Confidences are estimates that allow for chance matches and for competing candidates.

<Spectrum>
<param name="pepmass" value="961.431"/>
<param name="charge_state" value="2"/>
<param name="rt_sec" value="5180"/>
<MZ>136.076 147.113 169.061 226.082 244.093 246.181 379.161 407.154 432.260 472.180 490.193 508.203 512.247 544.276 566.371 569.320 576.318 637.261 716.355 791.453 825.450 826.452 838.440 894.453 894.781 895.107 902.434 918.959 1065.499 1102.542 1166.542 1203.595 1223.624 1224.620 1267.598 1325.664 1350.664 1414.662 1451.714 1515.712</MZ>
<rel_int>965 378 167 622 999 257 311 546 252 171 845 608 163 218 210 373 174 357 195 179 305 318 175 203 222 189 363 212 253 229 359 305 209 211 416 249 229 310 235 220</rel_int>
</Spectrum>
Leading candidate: (fo)-ASGYTFTTYWM(ox)HWVK - fairly high
PTMs: formylation on the N-terminus and oxidation on M11 | Formula: C92H120N20O24S | Theoretical neutral mass: 1920.8505 Da | Matched intensity: 76% | Observed mass: 1920.847 Da | Residues whose order the peaks leave open: A1-G3
Ion assignments:
- y1, 147.113
- y2, 246.181
- y3, 432.260
- y4, 569.320
- y5, 716.355
- y6, 902.434
- y7, 1065.499
- y8, 1166.542
- y9, 1267.598
- y10, 1414.662
- y11, 1515.712
- b3, 244.093
- b4, 407.154
- b5, 508.203
- y6-64, 838.440
- y8-64, 1102.542
- y9-64, 1203.595
- y10-64, 1350.664
- y11-64, 1451.714
- b2-18, 169.061
- b3-18, 226.082
- b5-18, 490.193
- b6-18, 637.261
- a4, 379.161
- imm(Y), 136.076

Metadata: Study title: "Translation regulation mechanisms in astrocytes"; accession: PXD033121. The sample was prepared from Mus musculus. Digestion was done with trypsin. Instrument: Q Exactive HF; fragmentation: HCD.